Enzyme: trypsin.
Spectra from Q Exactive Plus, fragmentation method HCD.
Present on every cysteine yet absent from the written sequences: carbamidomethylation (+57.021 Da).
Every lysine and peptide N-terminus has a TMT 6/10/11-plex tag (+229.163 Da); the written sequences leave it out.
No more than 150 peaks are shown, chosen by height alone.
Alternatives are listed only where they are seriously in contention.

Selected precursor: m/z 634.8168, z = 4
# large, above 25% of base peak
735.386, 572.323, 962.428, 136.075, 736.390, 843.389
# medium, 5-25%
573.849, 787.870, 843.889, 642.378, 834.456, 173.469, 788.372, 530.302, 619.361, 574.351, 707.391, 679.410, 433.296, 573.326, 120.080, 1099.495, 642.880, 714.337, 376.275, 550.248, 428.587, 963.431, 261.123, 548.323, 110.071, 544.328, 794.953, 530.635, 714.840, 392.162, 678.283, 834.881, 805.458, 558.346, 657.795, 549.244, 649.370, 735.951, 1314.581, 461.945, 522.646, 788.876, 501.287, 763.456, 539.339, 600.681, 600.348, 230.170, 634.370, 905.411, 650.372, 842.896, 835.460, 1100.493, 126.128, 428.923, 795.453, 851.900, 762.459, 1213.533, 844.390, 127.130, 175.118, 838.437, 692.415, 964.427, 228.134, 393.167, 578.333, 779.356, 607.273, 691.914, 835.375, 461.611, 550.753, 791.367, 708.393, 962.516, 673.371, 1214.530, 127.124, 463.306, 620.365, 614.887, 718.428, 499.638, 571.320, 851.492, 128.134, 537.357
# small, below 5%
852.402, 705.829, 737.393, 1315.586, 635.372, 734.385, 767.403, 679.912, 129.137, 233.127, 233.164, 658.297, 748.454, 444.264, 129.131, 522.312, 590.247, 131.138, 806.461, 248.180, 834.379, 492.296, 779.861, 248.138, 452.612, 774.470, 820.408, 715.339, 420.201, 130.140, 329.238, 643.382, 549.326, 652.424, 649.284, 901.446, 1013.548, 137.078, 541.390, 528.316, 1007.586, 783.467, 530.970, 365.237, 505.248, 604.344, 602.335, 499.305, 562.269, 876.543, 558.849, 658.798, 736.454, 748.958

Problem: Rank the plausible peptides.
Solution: VDGAYVQFLTNHGNLEENMR
Certainty: confident, 99%

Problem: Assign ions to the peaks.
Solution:
y1 175.118
y3 420.201
y4 549.244
y5 678.283
y6 791.367
y7 905.411
y8 962.428
y9 1099.495
y9^2 550.248
y10 1213.533
y10^2 607.273
y11 1314.581
y11^2 657.795
y12^2 714.337
y13^2 787.870
y14^2 851.900
b1 329.238
b2 444.264
b3 501.287
b4 572.323
b5 735.386
b6 834.456
b7 962.516
y11-NH3^2 649.284
y12-NH3^2 705.829
y13-NH3^2 779.356
y14-H2O^2 842.896
y14-NH3^2 843.389
a4 544.328
a5 707.391
a6 806.461
internal VQ 228.134
immonium H 110.071
immonium F 120.080
immonium Y 136.075
intact tag 230.170
reporter ion 126.128
reporter ion 127.124
reporter ion 127.130
reporter ion 128.134
reporter ion 129.131
reporter ion 129.137
reporter ion 130.140
reporter ion 131.138
immonium Y 13C 137.078
y9^2 13C 550.753
b4 13C 573.326
y11^2 13C 658.297
y11^2 13C2 658.798
a5 13C 708.393
y12^2 13C 714.840
y12^2 13C2 715.339
b5 13C 736.390
b5 13C2 737.393
y13-NH3^2 13C 779.861
y13^2 13C 788.372
y13^2 13C2 788.876
b6 13C 835.460
y14-NH3^2 13C 843.889
y14-NH3^2 13C2 844.390
y14^2 13C 852.402
y8 13C 963.431
y8 13C2 964.427
y9 13C 1100.493
y10 13C 1214.530
y11 13C 1315.586

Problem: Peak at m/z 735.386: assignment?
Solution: The m/z 735.386 peak is b5, meaning the first 5 residues (VDGAY), charge 1+.